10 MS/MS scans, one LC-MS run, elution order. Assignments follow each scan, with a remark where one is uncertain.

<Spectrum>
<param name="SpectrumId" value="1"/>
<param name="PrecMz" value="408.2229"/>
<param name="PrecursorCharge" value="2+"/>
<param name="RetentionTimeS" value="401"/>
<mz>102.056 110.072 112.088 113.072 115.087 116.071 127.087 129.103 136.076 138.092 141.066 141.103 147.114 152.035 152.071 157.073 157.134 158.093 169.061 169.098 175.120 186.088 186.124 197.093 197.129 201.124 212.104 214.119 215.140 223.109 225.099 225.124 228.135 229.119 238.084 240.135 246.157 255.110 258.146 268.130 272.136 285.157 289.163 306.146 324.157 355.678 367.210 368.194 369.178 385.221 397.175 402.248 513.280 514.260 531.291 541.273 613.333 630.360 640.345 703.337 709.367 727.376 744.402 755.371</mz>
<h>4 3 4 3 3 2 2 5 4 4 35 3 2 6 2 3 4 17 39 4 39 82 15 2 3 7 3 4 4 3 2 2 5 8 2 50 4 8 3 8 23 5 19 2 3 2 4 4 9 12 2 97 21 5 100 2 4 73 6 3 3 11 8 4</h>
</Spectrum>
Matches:
  ANVELNR (confidence 99%)
Assignments:
102.056: immonium E
112.088: immonium R-NH3
158.093: a2
169.061: b2-NH3
175.120: y1
186.088: b2
186.124: int NV-CO
201.124: int VE-CO
214.119: int NV
228.135: int LN
229.119: int VE
268.130: b3-NH3
272.136: y2-NH3
285.157: b3
289.163: y2
385.221: y3-NH3
397.175: b4-NH3
402.248: y3
513.280: y4-H2O
514.260: y4-NH3
531.291: y4
613.333: y5-NH3
630.360: y5
727.376: y6-NH3
744.402: y6

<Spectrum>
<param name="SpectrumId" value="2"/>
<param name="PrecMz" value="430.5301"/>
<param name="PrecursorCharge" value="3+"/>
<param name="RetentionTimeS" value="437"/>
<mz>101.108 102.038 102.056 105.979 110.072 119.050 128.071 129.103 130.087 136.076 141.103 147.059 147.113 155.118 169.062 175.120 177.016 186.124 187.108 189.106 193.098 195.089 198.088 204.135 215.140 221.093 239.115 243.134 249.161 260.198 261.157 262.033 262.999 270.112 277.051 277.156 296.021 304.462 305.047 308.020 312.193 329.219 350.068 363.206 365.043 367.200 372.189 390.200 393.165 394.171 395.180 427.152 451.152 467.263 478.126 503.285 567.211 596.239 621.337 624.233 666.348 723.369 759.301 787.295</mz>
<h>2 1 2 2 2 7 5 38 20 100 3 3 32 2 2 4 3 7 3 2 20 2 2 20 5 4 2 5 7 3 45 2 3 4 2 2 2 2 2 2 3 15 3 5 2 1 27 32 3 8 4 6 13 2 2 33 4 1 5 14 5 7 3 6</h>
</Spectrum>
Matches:
  NMFCAGYLEGGK (confidence 90%)
Assignments:
101.108: immonium K
102.056: immonium E
129.103: y1-H2O
130.087: y1-NH3
136.076: immonium Y
147.113: y1
186.124: y2-H2O
187.108: y2-NH3
193.098: int GY-CO
204.135: y2
215.140: int LE-CO
221.093: int GY
243.134: int LE
249.161: int YL-CO
261.157: y3
277.156: int YL
372.189: y4-H2O
390.200: y4
393.165: b3
503.285: y5
567.211: b5
596.239: a6
624.233: b6
666.348: y6
723.369: y7
759.301: a7
787.295: b7

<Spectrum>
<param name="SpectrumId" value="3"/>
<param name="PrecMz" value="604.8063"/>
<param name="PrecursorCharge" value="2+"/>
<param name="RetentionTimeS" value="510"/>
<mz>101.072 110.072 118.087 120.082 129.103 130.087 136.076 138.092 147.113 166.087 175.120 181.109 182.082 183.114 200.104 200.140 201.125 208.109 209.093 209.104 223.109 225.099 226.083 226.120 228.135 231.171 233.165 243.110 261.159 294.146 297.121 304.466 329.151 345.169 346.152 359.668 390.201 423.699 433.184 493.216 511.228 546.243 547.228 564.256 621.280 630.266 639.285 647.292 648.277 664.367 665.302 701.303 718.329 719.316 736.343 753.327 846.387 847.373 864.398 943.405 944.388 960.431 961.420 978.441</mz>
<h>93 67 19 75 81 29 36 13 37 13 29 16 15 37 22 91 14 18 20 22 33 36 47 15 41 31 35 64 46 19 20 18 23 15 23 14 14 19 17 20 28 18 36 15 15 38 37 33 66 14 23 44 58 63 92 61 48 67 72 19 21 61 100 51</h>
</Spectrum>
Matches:
  QPHSNTAQNIV (confidence 99%)
Assignments:
101.072: a1
110.072: immonium H
118.087: y1
200.104: int AQ
200.140: int NI-CO
208.109: b2-H2O
209.093: b2-NH3
225.099: int HS
226.120: b2
228.135: int NI
231.171: y2
243.110: int QN
345.169: b3-H2O
346.152: b3-NH3
359.668: b7-H2O²⁺
423.699: b8-H2O²⁺
433.184: b4-NH3
546.243: b5-H2O
547.228: b5-NH3
564.256: b5
647.292: b6-H2O
648.277: b6-NH3
665.302: b6
718.329: b7-H2O
719.316: b7-NH3
736.343: b7
846.387: b8-H2O
847.373: b8-NH3
864.398: b8
960.431: b9-H2O
961.420: b9-NH3
978.441: b9

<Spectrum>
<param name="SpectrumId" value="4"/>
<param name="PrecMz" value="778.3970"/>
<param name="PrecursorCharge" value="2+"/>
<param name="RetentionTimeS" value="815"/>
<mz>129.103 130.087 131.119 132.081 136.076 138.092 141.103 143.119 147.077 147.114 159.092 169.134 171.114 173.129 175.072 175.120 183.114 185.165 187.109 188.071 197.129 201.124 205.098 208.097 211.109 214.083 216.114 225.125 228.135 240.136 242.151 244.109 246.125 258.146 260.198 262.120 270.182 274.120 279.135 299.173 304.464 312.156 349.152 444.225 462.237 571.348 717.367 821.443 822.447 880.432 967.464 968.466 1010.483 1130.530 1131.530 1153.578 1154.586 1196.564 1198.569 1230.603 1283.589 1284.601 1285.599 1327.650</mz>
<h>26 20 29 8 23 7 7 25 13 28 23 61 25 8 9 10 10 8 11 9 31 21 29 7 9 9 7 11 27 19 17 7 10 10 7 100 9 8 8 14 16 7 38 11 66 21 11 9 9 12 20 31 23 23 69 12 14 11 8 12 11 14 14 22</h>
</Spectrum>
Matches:
  LNPVYSYSNNVQR at M+2 (confidence 90%)
Assignments:
136.076: immonium Y
175.120: y1
211.109: b2-NH3
228.135: b2
717.367: y6
880.432: y7
967.464: y8
968.466: y8 M+1
1130.530: y9
1131.530: y9 M+1

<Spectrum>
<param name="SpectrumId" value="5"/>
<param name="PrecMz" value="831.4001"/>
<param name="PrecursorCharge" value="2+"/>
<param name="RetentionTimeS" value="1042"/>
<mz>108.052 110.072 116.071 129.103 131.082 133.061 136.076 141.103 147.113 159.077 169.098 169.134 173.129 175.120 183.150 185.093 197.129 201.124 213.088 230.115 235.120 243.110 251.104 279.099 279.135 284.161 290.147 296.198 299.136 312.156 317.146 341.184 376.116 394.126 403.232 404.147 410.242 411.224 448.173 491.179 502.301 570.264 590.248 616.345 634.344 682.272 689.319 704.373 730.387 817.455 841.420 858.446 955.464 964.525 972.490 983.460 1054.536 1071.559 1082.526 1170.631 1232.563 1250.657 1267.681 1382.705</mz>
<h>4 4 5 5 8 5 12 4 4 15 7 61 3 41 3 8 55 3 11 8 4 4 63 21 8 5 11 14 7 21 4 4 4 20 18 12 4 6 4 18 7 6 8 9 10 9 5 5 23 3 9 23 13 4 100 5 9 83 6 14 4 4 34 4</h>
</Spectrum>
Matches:
  DYDPVVNQNNVLDR at M+1 (confidence 90%)
Assignments:
136.076: immonium Y
169.134: int PV-CO
175.120: y1
185.093: int DP-CO
197.129: int PV
213.088: int DP
243.110: int NQ
251.104: a2
279.099: b2
290.147: y2
296.198: int PVV
312.156: int DPV
376.116: b3-H2O
394.126: b3
403.232: y3
410.242: int PVVN
411.224: int DPVV
491.179: b4
502.301: y4
590.248: b5
616.345: y5
634.344: y11²⁺
689.319: b6
730.387: y6
841.420: y7-NH3
858.446: y7
955.464: y8-NH3
972.490: y8
1054.536: y9-NH3
1071.559: y9
1170.631: y10
1250.657: y11-NH3
1267.681: y11
1382.705: y12

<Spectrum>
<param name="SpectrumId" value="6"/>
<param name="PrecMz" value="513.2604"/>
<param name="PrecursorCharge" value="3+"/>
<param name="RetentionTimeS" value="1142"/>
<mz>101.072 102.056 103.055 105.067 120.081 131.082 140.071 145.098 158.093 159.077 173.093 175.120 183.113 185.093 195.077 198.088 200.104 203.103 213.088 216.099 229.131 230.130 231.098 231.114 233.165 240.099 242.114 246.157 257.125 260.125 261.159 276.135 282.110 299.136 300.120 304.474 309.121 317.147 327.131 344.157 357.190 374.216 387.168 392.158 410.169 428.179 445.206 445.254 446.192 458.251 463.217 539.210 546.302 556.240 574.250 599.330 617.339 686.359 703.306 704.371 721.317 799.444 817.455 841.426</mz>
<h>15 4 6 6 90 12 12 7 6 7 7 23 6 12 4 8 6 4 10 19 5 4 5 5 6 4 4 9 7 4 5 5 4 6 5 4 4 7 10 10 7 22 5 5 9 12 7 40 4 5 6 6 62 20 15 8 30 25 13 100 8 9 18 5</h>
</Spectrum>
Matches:
  ETSQQFLSATAQAR (confidence 75%)
  anything else (confidence 25%)
Assignments:
101.072: immonium Q
102.056: a1
120.081: immonium F
131.082: int SA-CO
145.098: int AT-CO
158.093: y1-NH3
159.077: int SA
173.093: int AT
175.120: y1
198.088: int SQ-H2O
200.104: int AQ
203.103: a2
213.088: b2-H2O
216.099: int SQ
229.131: y2-NH3
231.098: b2
233.165: int FL-CO
242.114: int SAT-H2O
246.157: y2
257.125: int QQ
260.125: int SAT
261.159: int FL
276.135: int QF
299.136: int TSQ-H2O
300.120: b3-H2O
317.147: int TSQ
344.157: int SQQ
357.190: y3-NH3
374.216: y3
428.179: b4-H2O
445.206: int TSQQ
445.254: y4
446.192: b4
546.302: y5
556.240: b5-H2O
574.250: b5
599.330: y6-H2O
617.339: y6
686.359: y7-H2O
703.306: b6-H2O
704.371: y7
721.317: b6
799.444: y8-H2O
817.455: y8

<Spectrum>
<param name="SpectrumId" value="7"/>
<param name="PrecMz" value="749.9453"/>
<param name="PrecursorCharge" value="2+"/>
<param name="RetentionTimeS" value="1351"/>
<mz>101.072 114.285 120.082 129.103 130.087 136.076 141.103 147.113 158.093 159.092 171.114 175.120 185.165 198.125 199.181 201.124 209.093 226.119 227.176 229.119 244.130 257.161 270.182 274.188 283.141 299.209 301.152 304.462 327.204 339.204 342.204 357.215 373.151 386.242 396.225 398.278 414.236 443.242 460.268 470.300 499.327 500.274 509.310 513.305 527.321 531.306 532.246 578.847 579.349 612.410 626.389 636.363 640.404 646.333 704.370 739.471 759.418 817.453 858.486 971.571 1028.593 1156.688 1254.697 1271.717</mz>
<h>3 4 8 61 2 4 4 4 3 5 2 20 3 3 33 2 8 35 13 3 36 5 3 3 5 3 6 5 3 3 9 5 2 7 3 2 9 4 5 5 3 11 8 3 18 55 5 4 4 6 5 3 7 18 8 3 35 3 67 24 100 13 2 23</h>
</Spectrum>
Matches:
  ILDKGIVIDAWVR at M+1 (confidence 99%)
Assignments:
158.093: y1-NH3
159.092: immonium W
171.114: int GI
175.120: y1
199.181: a2
201.124: int LD-CO
227.176: b2
229.119: int LD
244.130: int DK
257.161: y2-NH3
270.182: int GIV
274.188: y2
299.209: int KGI
301.152: int DKG
342.204: b3
357.215: int LDK
373.151: int DAW
398.278: int KGIV
414.236: int LDKG
443.242: y3-NH3
460.268: y3
470.300: b4
499.327: a5
509.310: b5-H2O
527.321: b5
531.306: y4
578.847: y10²⁺
579.349: y10²⁺ M+1
612.410: a6
636.363: y11²⁺
640.404: b6
646.333: y5
739.471: b7
759.418: y6
858.486: y7
971.571: y8
1028.593: y9
1156.688: y10
1254.697: y11-NH3
1271.717: y11

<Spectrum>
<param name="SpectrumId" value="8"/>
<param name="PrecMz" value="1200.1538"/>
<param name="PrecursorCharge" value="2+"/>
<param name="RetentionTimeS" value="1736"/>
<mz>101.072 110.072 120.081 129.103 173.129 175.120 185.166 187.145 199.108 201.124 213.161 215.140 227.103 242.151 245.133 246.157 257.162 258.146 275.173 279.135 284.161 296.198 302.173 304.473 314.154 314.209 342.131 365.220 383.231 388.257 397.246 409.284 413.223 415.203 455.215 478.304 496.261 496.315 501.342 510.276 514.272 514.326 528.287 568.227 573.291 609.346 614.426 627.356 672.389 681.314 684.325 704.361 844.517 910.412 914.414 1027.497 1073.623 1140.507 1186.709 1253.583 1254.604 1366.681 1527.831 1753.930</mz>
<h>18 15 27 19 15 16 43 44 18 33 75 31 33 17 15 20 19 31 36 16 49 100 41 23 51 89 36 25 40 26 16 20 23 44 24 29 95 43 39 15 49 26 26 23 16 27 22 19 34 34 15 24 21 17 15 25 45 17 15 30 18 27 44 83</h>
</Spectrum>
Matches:
  LVTISMPEPDEITQTEILIQK at M+1 (confidence 99%)
Assignments:
101.072: immonium Q
129.103: y1-H2O
185.166: a2
213.161: b2
257.162: y2-H2O
258.146: y2-NH3
275.173: y2
284.161: int TIS-H2O
296.198: b3-H2O
302.173: int TIS
314.209: b3
342.131: int EPD
388.257: y3
409.284: b4-H2O
455.215: int PDEI
496.315: b5-H2O
501.342: y4
514.326: b5
568.227: int PEPDE
614.426: y5
627.356: b6-H2O
681.314: int PEPDEI
684.325: int PDEITQ
844.517: y7
1073.623: y9
1186.709: y10
1527.831: y13
1753.930: y15

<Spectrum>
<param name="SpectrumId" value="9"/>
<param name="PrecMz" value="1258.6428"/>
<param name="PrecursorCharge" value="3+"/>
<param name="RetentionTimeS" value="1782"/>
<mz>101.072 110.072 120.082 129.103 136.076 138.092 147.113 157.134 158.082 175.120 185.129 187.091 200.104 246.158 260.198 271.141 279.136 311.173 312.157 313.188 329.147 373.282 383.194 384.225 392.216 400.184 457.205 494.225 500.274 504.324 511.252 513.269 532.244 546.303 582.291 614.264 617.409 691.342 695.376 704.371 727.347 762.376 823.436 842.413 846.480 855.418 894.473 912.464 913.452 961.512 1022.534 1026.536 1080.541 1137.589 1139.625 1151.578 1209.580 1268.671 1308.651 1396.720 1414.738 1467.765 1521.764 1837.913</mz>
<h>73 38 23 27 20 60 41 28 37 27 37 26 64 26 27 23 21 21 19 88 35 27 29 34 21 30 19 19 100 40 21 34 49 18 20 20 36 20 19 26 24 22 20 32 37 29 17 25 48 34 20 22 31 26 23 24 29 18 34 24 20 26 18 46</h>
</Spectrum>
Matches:
  IAQAEKQAQELLAFHKELQETSQQ[Deamidated]FLSETAQAR at M+1 (confidence 80%)
  anything else (confidence 20%)
Assignments:
101.072: immonium Q
110.072: immonium H
120.082: immonium F
157.134: a2
175.120: y1
185.129: b2
246.158: y2
271.141: int AQA
313.188: b3
329.147: int QAE
384.225: b4
400.184: int AQAE
457.205: int QAQE
513.269: b5
546.303: y5
762.376: y7
823.436: b8-NH3
1022.534: y9
1080.541: b10-NH3
1151.578: y10
1837.913: y16

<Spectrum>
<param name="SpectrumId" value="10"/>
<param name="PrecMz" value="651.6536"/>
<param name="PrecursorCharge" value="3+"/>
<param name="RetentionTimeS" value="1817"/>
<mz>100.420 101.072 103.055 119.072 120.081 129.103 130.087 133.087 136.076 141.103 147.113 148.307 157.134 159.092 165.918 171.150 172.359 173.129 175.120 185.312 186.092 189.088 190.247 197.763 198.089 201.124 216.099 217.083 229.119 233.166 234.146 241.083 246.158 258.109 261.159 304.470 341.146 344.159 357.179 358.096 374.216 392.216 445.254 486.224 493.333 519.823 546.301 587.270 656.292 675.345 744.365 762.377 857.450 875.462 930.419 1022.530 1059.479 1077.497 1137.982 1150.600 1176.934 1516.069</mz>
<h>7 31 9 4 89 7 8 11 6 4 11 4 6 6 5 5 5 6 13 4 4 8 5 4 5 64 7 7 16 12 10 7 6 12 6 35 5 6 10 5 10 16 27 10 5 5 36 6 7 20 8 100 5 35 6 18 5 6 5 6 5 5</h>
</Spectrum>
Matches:
  DLQETSQQFLSETAQAR at M+1 (confidence 99%)
Assignments:
101.072: immonium Q
120.081: immonium F
175.120: y1
189.088: int TS
198.089: int SQ-H2O
201.124: a2
216.099: int SQ
217.083: int SE
229.119: b2
233.166: int FL-CO
246.158: y2
258.109: int QE
261.159: int FL
344.159: int SQQ
357.179: b3
374.216: y3
445.254: y4
486.224: b4
546.301: y5
587.270: b5
656.292: b6-H2O
675.345: y6
744.365: y7-H2O
762.377: y7
857.450: y8-H2O
875.462: y8
930.419: b8
1022.530: y9
1059.479: b9-H2O
1077.497: b9
1150.600: y10

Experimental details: The sample derives from Dolichospermum flos-aquae 04-10. Cross-linking mass spectrometry of purified native gas vesicles from Anabaena flos-aquae, used to support a cryo-electron tomography structure of the gas vesicle shell. Two runs, one per cross-linker (BS3 or DSSO). The sample: material: purified gas vesicles; treatment: cross-linker DSSO. The digesting enzyme was trypsin. Precursors were fragmented using HCD; instrument: Q Exactive HF.